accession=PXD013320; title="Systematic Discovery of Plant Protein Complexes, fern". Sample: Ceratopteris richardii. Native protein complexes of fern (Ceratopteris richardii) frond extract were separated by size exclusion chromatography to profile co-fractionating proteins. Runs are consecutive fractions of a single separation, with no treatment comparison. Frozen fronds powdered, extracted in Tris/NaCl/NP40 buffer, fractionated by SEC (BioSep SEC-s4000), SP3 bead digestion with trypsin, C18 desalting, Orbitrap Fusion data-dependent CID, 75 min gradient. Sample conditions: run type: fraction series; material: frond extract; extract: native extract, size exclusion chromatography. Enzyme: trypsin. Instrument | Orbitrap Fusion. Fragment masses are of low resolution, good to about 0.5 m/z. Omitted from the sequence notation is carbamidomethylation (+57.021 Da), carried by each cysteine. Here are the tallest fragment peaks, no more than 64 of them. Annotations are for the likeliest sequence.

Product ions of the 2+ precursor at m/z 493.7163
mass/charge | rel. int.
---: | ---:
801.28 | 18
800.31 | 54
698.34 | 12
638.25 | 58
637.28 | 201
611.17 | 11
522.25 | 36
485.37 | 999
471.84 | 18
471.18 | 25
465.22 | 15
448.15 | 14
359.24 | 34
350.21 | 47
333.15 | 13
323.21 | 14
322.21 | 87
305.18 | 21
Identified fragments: 322.21 -> a2; 350.21 -> b2; 359.24 -> y3; 465.22 -> b3; 522.25 -> y4; 637.28 -> y5; 638.25 -> y5+i; 800.31 -> y6; 801.28 -> y6+i
Rank 1: WYDYPDK - 0.99
Modifications: none
Formula: C48H59N9O14
Precursor mass error: -0.1 ppm
Explained intensity: 33%
Residues the ladder does not order: P5-K7